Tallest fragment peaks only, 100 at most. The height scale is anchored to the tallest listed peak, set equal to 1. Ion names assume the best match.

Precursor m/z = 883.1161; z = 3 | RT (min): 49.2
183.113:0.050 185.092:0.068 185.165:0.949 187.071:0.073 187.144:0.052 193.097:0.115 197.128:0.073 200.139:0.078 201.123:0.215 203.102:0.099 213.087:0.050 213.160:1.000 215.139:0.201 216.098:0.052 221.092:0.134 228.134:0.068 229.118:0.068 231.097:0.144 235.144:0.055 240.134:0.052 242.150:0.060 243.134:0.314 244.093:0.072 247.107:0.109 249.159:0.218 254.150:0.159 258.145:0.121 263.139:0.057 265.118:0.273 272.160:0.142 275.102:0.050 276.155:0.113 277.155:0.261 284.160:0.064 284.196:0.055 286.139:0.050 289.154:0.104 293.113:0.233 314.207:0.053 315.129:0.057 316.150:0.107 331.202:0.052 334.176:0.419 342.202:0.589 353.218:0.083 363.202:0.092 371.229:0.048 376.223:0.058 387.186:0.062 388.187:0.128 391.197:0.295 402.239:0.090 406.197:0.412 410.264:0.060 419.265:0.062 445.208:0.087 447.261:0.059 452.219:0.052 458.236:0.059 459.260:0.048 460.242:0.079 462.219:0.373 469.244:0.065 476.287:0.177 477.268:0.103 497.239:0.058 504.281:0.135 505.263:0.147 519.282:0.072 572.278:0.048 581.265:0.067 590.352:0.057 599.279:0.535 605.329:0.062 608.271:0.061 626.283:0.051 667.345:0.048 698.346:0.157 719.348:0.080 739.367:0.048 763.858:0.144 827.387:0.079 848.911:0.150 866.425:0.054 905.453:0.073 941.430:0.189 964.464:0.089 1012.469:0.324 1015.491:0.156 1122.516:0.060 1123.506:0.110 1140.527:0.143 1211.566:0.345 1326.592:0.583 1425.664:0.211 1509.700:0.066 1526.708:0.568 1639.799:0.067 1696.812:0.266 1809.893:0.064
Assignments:
ion	m/z
y2 +EK	276.155
y3^2 +E	203.102
y4 +G	462.219
y5 +H	599.279
y6 +V	698.346
y7 +E	827.387
y8 +N	941.430
y9 +A	1012.469
y10 +Q	1140.527
y11 +A	1211.566
y12 +D	1326.592
y13 +V	1425.664
y14 +T	1526.708
y14^2	763.858
y15 +I	1639.799
y16 +G	1696.812
y16^2	848.911
y17 +L	1809.893
y17^2	905.453
y19^2 +GY	1015.491
b2 +VL	213.160
b3 +E	342.202
b4 +Y	505.263
y2-18	258.145
y3-18	387.186
y5-18	581.265
y10-18	1122.516
y10-17	1123.506
a2	185.165
a3	314.207
a4	477.268
int. TV-18	183.113
int. DA	187.071
int. IT-28	187.144
int. GY-28	193.097
int. IT-18	197.128
int. TV	201.123
int. IT	215.139
int. NE-28	216.098
int. GY	221.092
int. EV	229.118
int. LE	243.134
int. NE	244.093
int. YL-28	249.159
int. GIT-18	254.150
int. EY-28	265.118
int. GIT	272.160
int. EY-18	275.102
int. YL	277.155
int. LGI	284.196
int. VDA	286.139
int. EY	293.113
int. DAQ	315.129
int. TVD	316.150
int. YLG	334.176
int. GITV	371.229
int. LEY-18	388.187
int. GYLG	391.197
int. LEY	406.197
int. LGYL	447.261
int. YLGY	497.239
int. LEYL	519.282
Matches: {"VLEYLGYLGITVDAQANEVHGEEK": "99%"}
Modifications: none | Monoisotopic mass: 2646.3177 Da | Matched intensity: 82% | Precursor neutral mass: 2646.326 Da | Residues the ladder does not order: V1-L2, G6-Y7, E23-K24

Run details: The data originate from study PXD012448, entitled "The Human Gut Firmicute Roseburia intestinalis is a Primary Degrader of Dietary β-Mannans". Organism(s): Roseburia intestinalis L1-82. The sample: strain: L1-82; genome: PRJNA30005; medium: YCFA with 0.5% glucose; time: mid-exponential phase. The enzyme used for digestion was trypsin. Instrument = Q Exactive; fragmentation = HCD.